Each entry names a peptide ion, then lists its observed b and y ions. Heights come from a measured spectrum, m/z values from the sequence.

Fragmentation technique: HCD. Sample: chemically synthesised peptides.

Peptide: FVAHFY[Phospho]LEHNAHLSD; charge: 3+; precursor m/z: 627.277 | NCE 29
x=773.8350 y=999 [b12^2+], x=817.3434 y=500 [y13^2+], x=221.0768 y=440 [y2], x=781.8248 y=410 [y12^2+], x=705.3055 y=370 [b11^2+], x=247.1441 y=310 [b2], x=713.2953 y=180 [y11^2+], x=793.3588 y=90 [y7], x=830.3770 y=90 [b13^2+], x=922.4013 y=90 [y8],
x=669.7870 y=80 [b10^2+], x=471.2198 y=60 [y4], x=612.7655 y=60 [b9^2+], x=318.1812 y=50 [b3]

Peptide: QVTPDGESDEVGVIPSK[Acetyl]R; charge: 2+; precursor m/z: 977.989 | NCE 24
x=529.3093 y=999 [y4], x=813.9021 y=529 [y15^2+], x=864.4260 y=430 [y16^2+], x=642.3933 y=370 [y5], x=798.4832 y=280 [y7], x=1626.7970 y=260 [y15], x=1426.6697 y=190 [b14], x=329.1819 y=160 [b3], x=1228.6532 y=150 [y11], x=228.1343 y=140 [b2],
x=897.5516 y=100 [y8], x=1313.5856 y=90 [b13], x=1414.7173 y=80 [y13], x=1026.5942 y=60 [y9], x=1157.4957 y=60 [b11], x=1727.8446 y=50 [y16], x=727.3257 y=40 [b7], x=1141.6212 y=40 [y10], x=175.1190 y=20 [y1], x=741.4617 y=20 [y6],
x=1357.6958 y=20 [y12], x=432.2565 y=10 [y3], x=929.3847 y=10 [b9], x=1058.4272 y=10 [b10], x=1529.7441 y=10 [y14]

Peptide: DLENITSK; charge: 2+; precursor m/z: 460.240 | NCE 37
x=335.1925 y=999 [y3], x=234.1448 y=669 [y2], x=691.3621 y=549 [y6], x=147.1128 y=370 [y1], x=229.1183 y=370 [b2], x=562.3195 y=310 [y5], x=448.2766 y=200 [y4], x=358.1609 y=50 [b3]

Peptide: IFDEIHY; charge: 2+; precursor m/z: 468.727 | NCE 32
x=319.1401 y=999 [y2], x=676.2937 y=410 [y5], x=823.3621 y=360 [y6], x=432.2242 y=130 [y3], x=561.2667 y=80 [y4], x=261.1598 y=60 [b2], x=505.2293 y=40 [b4], x=412.1847 y=20 [y6^2+], x=376.1867 y=10 [b3]

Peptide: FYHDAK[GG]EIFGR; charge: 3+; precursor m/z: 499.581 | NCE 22
x=379.2088 y=999 [y3], x=492.2929 y=729 [y4], x=503.2249 y=629 [b7^2+], x=621.3355 y=609 [y5], x=559.7669 y=569 [b8^2+], x=593.8018 y=549 [y9^2+], x=438.7036 y=519 [b6^2+], x=232.1404 y=200 [y2], x=675.3335 y=180 [y10^2+], x=563.2249 y=140 [b4],
x=467.7589 y=120 [y7^2+], x=634.2620 y=110 [b5], x=1005.4424 y=110 [b7], x=432.2403 y=90 [y6^2+], x=311.1390 y=70 [b2], x=525.2723 y=70 [y8^2+], x=633.3011 y=70 [b9^2+], x=876.3999 y=70 [b6], x=448.1979 y=60 [b3], x=246.6501 y=40 [y4^2+],
x=190.1080 y=30 [y3^2+], x=175.1190 y=20 [y1]

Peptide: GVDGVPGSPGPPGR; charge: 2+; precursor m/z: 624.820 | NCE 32
x=821.4265 y=999 [y9], x=329.1456 y=220 [b4], x=411.2169 y=120 [y9^2+], x=580.3202 y=100 [y6], x=272.1241 y=90 [b3], x=157.0972 y=70 [b2], x=428.2140 y=70 [b5], x=724.3737 y=30 [y8], x=175.1190 y=20 [y1], x=426.2459 y=20 [y4],
x=667.3522 y=20 [y7], x=977.5163 y=20 [y11], x=1092.5432 y=10 [y12]

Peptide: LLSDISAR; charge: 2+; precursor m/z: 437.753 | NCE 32
x=648.3311 y=999 [y6], x=446.2722 y=360 [y4], x=761.4152 y=160 [y7], x=227.1754 y=120 [b2], x=561.2991 y=100 [y5], x=333.1881 y=80 [y3], x=175.1190 y=70 [y1], x=246.1561 y=20 [y2]

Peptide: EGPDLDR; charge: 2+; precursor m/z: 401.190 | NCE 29
x=518.2569 y=999 [y4], x=308.1585 y=839 [y5^2+], x=403.2299 y=639 [y3], x=290.1459 y=539 [y2], x=175.1190 y=430 [y1], x=615.3097 y=270 [y5], x=672.3311 y=120 [y6], x=336.6692 y=70 [y6^2+], x=187.0713 y=20 [b2]

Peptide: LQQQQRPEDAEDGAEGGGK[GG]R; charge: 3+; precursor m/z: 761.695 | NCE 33
x=588.3212 y=999 [y5], x=1021.4677 y=899 [y18^2+], x=717.3638 y=709 [y6], x=845.4224 y=639 [y8], x=960.4493 y=470 [y9], x=242.1499 y=460 [b2], x=957.4385 y=340 [y17^2+], x=829.3799 y=240 [y15^2+], x=893.4092 y=210 [y16^2+], x=782.4268 y=180 [b6],
x=531.2997 y=170 [y4], x=788.4009 y=170 [y7], x=1160.5291 y=160 [y11], x=370.2085 y=140 [b3], x=1089.4919 y=140 [y10], x=175.1190 y=100 [y1], x=1123.5491 y=100 [b9], x=748.3422 y=90 [b13^2+], x=751.3293 y=90 [y14^2+], x=1323.6288 y=90 [b11],
x=1085.4971 y=80 [y19^2+], x=597.7968 y=50 [b10^2+], x=719.8315 y=50 [b12^2+], x=1194.5862 y=50 [b10], x=1275.5560 y=50 [y12], x=1438.6558 y=50 [b12], x=474.2783 y=40 [y3], x=662.3180 y=40 [b11^2+], x=294.6642 y=30 [y5^2+], x=359.1855 y=30 [y6^2+],
x=417.2568 y=30 [y2], x=423.2148 y=30 [y8^2+], x=480.7283 y=30 [y9^2+], x=702.8029 y=30 [y13^2+], x=783.8608 y=30 [b14^2+], x=391.7170 y=20 [b6^2+], x=394.7041 y=20 [y7^2+], x=498.2671 y=20 [b4], x=562.2782 y=20 [b9^2+]

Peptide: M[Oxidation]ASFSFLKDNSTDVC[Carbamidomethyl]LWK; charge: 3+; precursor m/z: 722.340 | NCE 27
x=973.9695 y=999 [y16^2+], x=219.0798 y=714 [b2], x=856.9193 y=523 [y14^2+], x=930.4535 y=476 [y15^2+], x=1009.4880 y=349 [y17^2+], x=147.1128 y=285 [y1], x=813.4033 y=238 [y13^2+], x=683.3270 y=222 [y11^2+], x=333.1921 y=190 [y2], x=705.3752 y=190 [y5],
x=921.4499 y=190 [y7], x=606.3068 y=174 [y4], x=1237.5518 y=174 [y10], x=306.1118 y=159 [b3], x=1008.4819 y=159 [y8], x=739.8690 y=111 [y12^2+], x=820.4022 y=111 [y6], x=446.2762 y=95 [y3], x=730.8218 y=63 [b13^2+], x=1122.5248 y=63 [y9],
x=1244.5616 y=63 [b11], x=1365.6467 y=63 [y11]

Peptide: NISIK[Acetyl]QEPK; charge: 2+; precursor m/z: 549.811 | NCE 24
x=871.4883 y=999 [y7], x=228.1343 y=290 [b2], x=671.3723 y=140 [y5], x=784.4564 y=110 [y6], x=436.2478 y=90 [y7^2+], x=244.1656 y=60 [y2], x=492.7899 y=60 [y8^2+], x=501.2667 y=50 [y4], x=315.1663 y=30 [b3], x=373.2082 y=20 [y3],
x=855.4570 y=20 [b7], x=147.1128 y=10 [y1]